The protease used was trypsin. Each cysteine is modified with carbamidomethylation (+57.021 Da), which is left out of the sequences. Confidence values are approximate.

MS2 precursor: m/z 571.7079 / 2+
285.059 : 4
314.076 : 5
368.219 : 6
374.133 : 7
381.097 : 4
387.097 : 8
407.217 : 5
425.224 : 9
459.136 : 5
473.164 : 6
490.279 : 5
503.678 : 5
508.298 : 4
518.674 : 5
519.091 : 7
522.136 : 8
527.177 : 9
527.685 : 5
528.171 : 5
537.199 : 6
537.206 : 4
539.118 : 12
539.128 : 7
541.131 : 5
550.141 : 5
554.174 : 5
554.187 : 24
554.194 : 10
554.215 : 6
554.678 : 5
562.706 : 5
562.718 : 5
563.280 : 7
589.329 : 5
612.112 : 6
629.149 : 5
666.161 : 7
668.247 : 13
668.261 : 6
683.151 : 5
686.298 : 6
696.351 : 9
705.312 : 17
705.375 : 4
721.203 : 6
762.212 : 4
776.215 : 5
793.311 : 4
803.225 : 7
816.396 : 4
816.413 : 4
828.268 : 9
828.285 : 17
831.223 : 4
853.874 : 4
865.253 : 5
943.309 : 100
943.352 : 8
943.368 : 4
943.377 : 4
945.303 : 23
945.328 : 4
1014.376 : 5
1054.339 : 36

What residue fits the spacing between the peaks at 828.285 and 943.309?
The peaks are 115.024 apart, matching aspartate (D) with residue mass 115.027.

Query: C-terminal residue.
The residue is lysine (K).

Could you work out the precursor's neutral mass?
Neutral mass = 2 × (m/z − 1.00728) = 1141.401 Da.

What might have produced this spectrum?
AQDCY[Phospho]FMK (almost certain)

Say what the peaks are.
425.224 is y3, 668.247 is y4, 828.285 is y5, 943.309 is y6, 865.253 is b6, 1054.339 is y7-17, 527.177 is y7-18(2+), 562.706 is precursor-18(2+), 519.091 is internal-DCY[Phospho], 666.161 is internal-DCY[Phospho]F

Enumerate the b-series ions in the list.
b6.

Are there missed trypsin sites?
None present.